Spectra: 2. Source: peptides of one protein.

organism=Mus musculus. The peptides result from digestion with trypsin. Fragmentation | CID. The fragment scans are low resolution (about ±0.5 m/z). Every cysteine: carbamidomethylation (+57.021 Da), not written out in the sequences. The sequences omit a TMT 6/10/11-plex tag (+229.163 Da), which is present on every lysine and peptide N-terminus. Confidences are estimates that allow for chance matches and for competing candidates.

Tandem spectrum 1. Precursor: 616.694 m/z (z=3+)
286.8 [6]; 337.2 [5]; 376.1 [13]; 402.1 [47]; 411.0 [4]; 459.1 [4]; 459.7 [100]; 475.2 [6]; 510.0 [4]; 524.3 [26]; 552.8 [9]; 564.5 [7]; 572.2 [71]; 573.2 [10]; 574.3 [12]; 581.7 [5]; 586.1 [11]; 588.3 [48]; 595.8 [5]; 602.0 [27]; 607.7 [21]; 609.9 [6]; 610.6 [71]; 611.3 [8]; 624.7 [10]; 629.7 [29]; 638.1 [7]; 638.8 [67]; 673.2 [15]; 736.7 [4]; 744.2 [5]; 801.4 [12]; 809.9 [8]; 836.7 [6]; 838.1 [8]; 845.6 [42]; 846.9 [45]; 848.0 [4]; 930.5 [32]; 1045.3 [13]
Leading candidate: TKDDEGATPVK
ID confidence: 0.99
Runners-up: none
Peak labels: 459.7 -> b4^2 | 610.6 -> precursor-H2O^3 | 572.2 -> y3 | 638.8 -> b8^2 | 588.3 -> b7^2 | 402.1 -> b3^2 | 930.5 -> y7 | 629.7 -> b8-H2O^2 | 524.3 -> b5^2 | 673.2 -> y4 | 376.1 -> y1 | 1045.3 -> y8 | 801.4 -> y6 | 573.2 -> y3+i | 552.8 -> b6^2 | 286.8 -> y3^2 | 475.2 -> y2 | 337.2 -> y4^2 | 744.2 -> y5 | 736.7 -> b10^2

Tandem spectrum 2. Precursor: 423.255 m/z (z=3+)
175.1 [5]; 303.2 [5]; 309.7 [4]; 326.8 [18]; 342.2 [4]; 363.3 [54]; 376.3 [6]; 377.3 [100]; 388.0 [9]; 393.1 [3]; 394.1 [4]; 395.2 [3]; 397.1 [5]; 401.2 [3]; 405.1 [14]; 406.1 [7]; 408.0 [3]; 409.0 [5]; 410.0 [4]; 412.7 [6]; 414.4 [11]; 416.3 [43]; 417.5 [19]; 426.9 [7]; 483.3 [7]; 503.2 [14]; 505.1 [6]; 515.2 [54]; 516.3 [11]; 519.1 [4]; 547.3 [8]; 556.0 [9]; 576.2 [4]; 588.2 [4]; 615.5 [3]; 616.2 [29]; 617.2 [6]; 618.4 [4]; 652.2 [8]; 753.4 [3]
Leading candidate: LCIHVIQR
ID confidence: 0.99
Runners-up: none
Peak labels: 377.3 -> b4^2 | 515.2 -> y4 | 416.3 -> y3 | 616.2 -> b3 | 326.8 -> y5^2 | 503.2 -> b2 | 516.3 -> y4+i | 652.2 -> y5 | 547.3 -> b7^2 | 426.9 -> b5^2 | 483.3 -> b6^2 | 617.2 -> b3+i | 175.1 -> y1 | 303.2 -> y2 | 753.4 -> b4

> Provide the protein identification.
Ubiquitin carboxyl-terminal hydrolase 34 (Usp34, Q6ZQ93).